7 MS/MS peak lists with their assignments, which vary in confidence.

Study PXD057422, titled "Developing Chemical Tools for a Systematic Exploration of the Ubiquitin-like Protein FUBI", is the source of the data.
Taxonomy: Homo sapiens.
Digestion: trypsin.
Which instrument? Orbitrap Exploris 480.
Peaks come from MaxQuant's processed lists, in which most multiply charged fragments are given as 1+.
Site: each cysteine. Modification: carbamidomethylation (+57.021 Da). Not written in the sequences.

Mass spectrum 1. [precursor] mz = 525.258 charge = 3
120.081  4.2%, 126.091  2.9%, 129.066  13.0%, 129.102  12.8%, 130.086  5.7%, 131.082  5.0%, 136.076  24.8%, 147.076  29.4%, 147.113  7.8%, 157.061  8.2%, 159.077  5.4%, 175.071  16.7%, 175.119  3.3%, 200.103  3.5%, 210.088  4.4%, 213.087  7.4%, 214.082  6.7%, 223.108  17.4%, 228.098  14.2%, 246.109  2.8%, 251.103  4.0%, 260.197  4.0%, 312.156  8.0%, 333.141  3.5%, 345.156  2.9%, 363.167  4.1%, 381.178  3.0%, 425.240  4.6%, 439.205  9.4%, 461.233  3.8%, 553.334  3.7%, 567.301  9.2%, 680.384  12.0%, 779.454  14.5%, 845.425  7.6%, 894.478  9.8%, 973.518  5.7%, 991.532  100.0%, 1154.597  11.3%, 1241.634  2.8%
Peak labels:
- 175.119: y1 +R
- 894.478: y7
- 1154.597: y9 +PY
- 1241.634: y10 +S
- 159.077: b2 +AS
- 246.109: b3 +S
- 333.141: b4 +S
- 461.233: b9^2+
- 228.098: b3-18
- 131.082: a2
- 136.076: imm. Y
Putative peptide: ASSSSPYAR(+14.02)MPSYR [fairly confident]
Mods: methylation on R9; Order not fixed by the main ion series: A1-S2, P6-Y7, A8-R9, M10-Y13

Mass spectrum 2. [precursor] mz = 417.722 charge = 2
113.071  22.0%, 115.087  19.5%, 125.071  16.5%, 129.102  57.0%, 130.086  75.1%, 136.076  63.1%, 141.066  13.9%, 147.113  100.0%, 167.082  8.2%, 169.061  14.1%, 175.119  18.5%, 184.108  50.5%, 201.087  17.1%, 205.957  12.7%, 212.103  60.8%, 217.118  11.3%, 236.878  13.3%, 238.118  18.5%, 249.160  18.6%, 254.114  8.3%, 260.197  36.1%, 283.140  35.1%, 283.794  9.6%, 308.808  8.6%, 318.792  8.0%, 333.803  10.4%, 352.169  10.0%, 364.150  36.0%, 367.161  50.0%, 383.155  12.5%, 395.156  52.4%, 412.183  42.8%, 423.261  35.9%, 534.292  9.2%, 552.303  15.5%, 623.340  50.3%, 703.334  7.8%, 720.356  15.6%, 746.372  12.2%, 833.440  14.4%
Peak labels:
- 147.113: y1 +K
- 260.197: y2 +I
- 423.261: y3 +Y
- 552.303: y4 +E
- 623.340: y5 +A
- 212.103: b2 +(+26.02)-AN
- 283.140: b3 +A
- 412.183: b4 +E
- 129.102: y1-18
- 130.086: y1-17
- 534.292: y4-18
- 720.356: y6-17
- 395.156: b4-17
- 184.108: a2
- 201.087: internal-AE
- 364.150: internal-AEY
- 136.076: imm. Y
Putative peptide: (+26.02)-ANAEYIK [fairly confident]
Mods: an acetaldehyde adduct on the N-terminus; Order not fixed by the main ion series: A1-N2

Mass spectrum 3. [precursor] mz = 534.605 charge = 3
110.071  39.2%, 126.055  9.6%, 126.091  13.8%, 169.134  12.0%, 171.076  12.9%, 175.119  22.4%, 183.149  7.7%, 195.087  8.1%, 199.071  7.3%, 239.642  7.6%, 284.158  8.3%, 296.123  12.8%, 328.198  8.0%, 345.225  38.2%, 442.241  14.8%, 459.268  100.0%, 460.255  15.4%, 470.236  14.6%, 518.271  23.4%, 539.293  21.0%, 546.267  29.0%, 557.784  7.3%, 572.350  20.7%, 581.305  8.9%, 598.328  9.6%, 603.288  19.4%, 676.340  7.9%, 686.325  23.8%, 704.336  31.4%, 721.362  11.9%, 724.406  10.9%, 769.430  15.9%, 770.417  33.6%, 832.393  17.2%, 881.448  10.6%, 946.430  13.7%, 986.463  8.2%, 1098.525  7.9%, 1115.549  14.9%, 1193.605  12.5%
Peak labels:
- 175.119: y1 +R
- 546.267: y5-17
Putative peptide: GPPGPQ(+0.98)GPPGPPGPSFR as its M+2 isotope [tentative]

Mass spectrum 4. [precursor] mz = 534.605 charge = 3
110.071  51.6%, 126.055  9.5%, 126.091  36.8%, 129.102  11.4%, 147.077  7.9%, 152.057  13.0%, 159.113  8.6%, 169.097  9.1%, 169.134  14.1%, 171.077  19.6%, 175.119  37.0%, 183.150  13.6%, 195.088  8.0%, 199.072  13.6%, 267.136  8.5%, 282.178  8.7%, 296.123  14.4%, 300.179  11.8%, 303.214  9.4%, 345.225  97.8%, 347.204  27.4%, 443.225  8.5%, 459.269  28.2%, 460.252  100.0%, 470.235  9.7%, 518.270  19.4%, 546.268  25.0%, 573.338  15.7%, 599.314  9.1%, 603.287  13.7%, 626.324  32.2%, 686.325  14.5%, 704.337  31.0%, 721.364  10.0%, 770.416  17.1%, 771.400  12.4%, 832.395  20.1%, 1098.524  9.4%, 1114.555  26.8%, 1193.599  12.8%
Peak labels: nothing assigned
Putative peptide: unidentified

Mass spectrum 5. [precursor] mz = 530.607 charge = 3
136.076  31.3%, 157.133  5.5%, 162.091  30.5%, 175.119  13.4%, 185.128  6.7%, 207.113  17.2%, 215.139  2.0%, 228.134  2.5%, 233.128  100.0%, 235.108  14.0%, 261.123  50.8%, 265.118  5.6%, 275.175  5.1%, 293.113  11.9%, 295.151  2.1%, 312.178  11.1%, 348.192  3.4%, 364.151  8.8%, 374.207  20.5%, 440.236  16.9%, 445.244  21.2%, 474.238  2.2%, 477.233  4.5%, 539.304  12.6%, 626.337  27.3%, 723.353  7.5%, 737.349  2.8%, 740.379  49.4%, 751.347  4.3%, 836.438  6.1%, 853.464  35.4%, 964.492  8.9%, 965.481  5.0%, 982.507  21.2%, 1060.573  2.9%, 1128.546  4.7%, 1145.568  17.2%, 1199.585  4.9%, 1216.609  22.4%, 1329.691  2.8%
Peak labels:
- 175.119: y1 +R
- 312.178: y2 +H
- 440.236: y3 +Q
- 539.304: y4 +V
- 626.337: y5 +S
- 740.379: y6 +N
- 853.464: y7 +L
- 982.507: y8 +E
- 1145.568: y9 +Y
- 1216.609: y10 +A
- 1329.691: y11 +I
- 261.123: b2 +(+26.02)-AY
- 374.207: b3 +I
- 445.244: b4 +A
- 737.349: b6 +YE
- 295.151: y2-17
- 723.353: y6-17
- 836.438: y7-17
- 965.481: y8-17
- 1128.546: y9-17
- 1199.585: y10-17
- 233.128: a2
- 157.133: internal-IA-28
- 185.128: internal-IA
- 207.113: internal-AY-28
- 228.134: internal-LN
- 235.108: internal-AY
- 265.118: internal-YE-28
- 293.113: internal-YE
- 348.192: internal-YIA
- 364.151: internal-AYE
- 477.233: internal-IAYE
- 136.076: imm. Y
Putative peptide: (+26.02)-AYIAYELNSVQHR [fairly confident]
Mods: an acetaldehyde adduct on the N-terminus; Order not fixed by the main ion series: A1-Y2

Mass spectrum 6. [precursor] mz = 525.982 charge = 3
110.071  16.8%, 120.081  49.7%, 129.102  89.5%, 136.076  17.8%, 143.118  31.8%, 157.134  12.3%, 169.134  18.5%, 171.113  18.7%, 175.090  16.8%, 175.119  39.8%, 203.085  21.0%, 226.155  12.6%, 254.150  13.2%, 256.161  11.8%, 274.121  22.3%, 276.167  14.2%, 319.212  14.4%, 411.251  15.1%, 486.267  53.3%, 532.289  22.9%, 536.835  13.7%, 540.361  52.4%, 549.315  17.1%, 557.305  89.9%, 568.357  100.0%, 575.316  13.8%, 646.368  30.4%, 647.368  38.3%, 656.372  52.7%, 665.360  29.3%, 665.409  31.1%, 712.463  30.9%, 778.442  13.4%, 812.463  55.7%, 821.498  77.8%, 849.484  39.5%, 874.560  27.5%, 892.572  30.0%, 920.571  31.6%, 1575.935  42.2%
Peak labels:
- 175.119: y1 +R
- 276.167: y2 +T
- 486.267: y4 +VE(-18.01)
- 557.305: y5 +A
- 656.372: y6 +V
- 812.463: y8 +GV
- 568.357: b6
- 665.409: b7 +P
- 821.498: b9 +VG
- 411.251: b9^2+
- 920.571: b10 +V
- 536.835: b12-18^2+
- 540.361: a6
- 892.572: a10
- 1575.935: p
- 143.118: internal-LG-28
- 171.113: internal-LG
- 254.150: internal-PVG
Putative peptide: ARLGGIPVGVVAVE(-18.01)TR [fairly confident]
Mods: dehydration on E14; Order not fixed by the main ion series: A1-I6, V13-E14

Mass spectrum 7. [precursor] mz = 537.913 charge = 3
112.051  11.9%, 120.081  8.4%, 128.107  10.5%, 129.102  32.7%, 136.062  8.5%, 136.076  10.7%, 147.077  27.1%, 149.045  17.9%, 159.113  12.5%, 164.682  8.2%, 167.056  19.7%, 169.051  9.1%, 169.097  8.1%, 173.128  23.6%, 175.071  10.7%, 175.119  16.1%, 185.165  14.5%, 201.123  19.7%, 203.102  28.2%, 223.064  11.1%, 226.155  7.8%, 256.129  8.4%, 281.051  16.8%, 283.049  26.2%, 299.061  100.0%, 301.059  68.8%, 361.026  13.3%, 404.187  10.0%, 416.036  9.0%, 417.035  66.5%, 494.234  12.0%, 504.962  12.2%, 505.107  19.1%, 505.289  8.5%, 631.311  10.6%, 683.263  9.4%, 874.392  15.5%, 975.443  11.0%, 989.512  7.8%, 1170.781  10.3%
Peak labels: nothing assigned
Putative peptide: unassigned